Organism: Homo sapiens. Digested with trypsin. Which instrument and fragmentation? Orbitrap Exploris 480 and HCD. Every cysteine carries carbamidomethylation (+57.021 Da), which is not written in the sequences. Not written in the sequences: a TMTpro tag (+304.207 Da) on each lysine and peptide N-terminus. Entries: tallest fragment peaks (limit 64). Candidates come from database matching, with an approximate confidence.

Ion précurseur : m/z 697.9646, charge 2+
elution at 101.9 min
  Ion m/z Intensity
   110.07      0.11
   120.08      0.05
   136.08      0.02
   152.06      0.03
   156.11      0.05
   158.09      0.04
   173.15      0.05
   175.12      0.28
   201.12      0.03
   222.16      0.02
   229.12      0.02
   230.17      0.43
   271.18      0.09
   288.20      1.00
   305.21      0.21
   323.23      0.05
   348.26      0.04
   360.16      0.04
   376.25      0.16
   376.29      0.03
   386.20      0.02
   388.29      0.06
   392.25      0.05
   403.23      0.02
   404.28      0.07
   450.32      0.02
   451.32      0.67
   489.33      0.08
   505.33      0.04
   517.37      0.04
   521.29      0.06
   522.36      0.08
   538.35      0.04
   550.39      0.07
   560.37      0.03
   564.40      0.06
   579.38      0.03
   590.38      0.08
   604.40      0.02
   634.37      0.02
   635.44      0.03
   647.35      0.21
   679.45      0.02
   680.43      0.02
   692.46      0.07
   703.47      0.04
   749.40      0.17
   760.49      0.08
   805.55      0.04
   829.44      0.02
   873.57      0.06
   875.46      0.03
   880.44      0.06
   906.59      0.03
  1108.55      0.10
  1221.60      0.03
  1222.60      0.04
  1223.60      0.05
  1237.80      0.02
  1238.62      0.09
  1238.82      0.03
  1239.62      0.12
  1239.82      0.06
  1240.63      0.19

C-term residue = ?
Lysine, K.

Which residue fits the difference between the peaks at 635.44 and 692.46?
They sit 57.02 apart, and that matches glycine (G) (residue mass 57.02).

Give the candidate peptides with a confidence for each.
ALTLGLAK [0.99]

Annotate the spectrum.
305.21 → tag ion
348.26 → a1+
376.25 → b1+
451.32 → y1+
489.33 → b2+
505.33 → y2-NH3+
522.36 → y2+
590.38 → b3+
635.44 → y3+
692.46 → y4+
703.47 → b4+
760.49 → b5+
805.55 → y5+
873.57 → b6+
906.59 → y6+
Likely also present: SELDMLDIR/2 at m/z 698.38, with y1+ 175.12, y2+ 288.20, y3+ 403.23, b2+ 521.29, b3+ 634.37, y5+ 647.35, b4+ 749.40, y7+ 875.46, b5+ 880.44, b7+ 1108.55